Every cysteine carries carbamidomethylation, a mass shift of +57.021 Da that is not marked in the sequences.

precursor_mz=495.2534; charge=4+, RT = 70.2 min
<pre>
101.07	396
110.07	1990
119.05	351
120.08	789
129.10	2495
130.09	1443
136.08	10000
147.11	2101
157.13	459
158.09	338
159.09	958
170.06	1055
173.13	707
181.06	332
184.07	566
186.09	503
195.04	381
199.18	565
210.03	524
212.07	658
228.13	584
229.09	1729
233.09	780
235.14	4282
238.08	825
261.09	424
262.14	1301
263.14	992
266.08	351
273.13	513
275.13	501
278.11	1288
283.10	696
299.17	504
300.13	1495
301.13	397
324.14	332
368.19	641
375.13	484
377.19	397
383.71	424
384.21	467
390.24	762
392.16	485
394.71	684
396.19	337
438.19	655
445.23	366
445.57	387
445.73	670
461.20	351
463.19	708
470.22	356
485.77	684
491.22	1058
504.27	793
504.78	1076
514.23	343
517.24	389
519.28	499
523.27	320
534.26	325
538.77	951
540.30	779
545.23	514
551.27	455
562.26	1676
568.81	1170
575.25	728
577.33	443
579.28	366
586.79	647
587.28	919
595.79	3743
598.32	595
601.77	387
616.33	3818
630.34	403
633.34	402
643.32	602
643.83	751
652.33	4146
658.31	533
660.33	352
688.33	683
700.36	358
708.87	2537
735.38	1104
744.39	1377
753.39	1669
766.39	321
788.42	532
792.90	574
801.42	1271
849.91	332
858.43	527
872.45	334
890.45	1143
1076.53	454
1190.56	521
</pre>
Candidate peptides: {"VYNNALINWHHPEKDK": "99%"}
Mods: none
Molecular formula: C90H132N26O25
Theoretical neutral mass: 1976.9857 Da
Explained intensity: 75%
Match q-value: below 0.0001
Protein match: E3 ubiquitin-protein ligase TRIM36 (TRIM36, Q9NQ86)
Location: 429-444
Peak assignments: 110.07 = Imm-H, 129.10 = y1-H2O, 130.09 = y1-NH3, 136.08 = Imm-Y, 147.11 = y1, 158.09 = int(NA-CO), 159.09 = Imm-W, 186.09 = int(NA), 228.13 = int(IN), 229.09 = int(NN), 235.14 = a2, 262.14 = y2, 263.14 = b2, 273.13 = int(NW-CO), 275.13 = int(HH), 278.11 = int(YN), 299.17 = int(NAL), 300.13 = int(NNA), 301.13 = int(NW), 324.14 = int(WH), 368.19 = y6-H2O^2, 390.24 = y3, 392.16 = int(YNN), 438.19 = int(NWH), 445.73 = y7^2, 461.20 = int(WHH), 470.22 = int(PEKD), 491.22 = b4, 519.28 = y4, 534.26 = a5, 538.77 = y8^2, 545.23 = b5-NH3, 551.27 = int(INWH), 562.26 = b5, 575.25 = int(NWHH), 586.79 = y9-H2O^2, 587.28 = y9-NH3^2, 595.79 = y9^2, 598.32 = y5-H2O, 616.33 = y5, 643.32 = y10-H2O^2, 643.83 = y10-H2O^2 M+1, 652.33 = y10^2, 700.36 = y11-NH3^2, 708.87 = y11^2, 735.38 = y6-H2O, 744.39 = y12^2, 753.39 = y6, 788.42 = b7, 792.90 = y13-NH3^2, 801.42 = y13^2, 858.43 = y14^2, 890.45 = y7, 1076.53 = y8, 1190.56 = y9

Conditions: This one is from Homo sapiens. Recorded for this sample: material: brain; extract: sarkosyl-insoluble fraction; clinical group: Parkinson's disease; method: label-free LC-MS/MS, Q Exactive Plus. Enzyme used for proteolysis: trypsin. Spectra were acquired by HCD fragmentation.